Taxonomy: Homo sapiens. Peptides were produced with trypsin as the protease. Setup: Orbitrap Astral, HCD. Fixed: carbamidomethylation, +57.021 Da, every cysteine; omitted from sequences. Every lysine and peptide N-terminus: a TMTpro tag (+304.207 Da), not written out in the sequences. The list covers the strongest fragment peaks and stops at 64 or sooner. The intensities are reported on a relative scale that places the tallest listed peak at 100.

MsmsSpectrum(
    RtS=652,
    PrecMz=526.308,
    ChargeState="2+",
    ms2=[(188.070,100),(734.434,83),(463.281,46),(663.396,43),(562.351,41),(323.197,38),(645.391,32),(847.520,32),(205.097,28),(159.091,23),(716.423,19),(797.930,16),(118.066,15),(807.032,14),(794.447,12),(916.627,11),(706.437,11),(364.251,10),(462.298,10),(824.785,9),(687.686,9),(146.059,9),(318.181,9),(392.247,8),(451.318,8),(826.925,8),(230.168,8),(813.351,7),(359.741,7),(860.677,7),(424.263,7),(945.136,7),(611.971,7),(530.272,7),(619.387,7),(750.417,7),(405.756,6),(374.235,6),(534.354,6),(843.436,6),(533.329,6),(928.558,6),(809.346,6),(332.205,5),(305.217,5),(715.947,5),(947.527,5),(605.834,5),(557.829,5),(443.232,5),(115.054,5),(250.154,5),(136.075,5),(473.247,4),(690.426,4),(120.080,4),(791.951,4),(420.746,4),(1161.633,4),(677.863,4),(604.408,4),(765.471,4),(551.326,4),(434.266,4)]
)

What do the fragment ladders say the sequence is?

Precursor m/z 526.308 at 2+ works out to 1050.601 Da neutral mass.

b ions, from the N-terminus, starting at a proton (1.007):
b1 392.247: +391.240 = S with the terminal +304.21
b2 463.281: +71.034 = A
b3 562.351: +99.070 = V
b4 663.396: +101.045 = T
b5 734.434: +71.038 = A
b6 847.520: +113.086 = L/I
Step from the last b ion to MH+ less water: 186.08 = W

Matched to SAVTALW, 1050.603 Da calc. The ladders do not distinguish L from I.

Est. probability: 99%
Labelled peaks:
  159.091 immonium W
  205.097 y1
  318.181 y2
  364.251 a1
  392.247 b1
  463.281 b2
  534.354 a3
  562.351 b3
  645.391 b4-H2O
  663.396 b4
  706.437 a5
  716.423 b5-H2O
  734.434 b5
  847.520 b6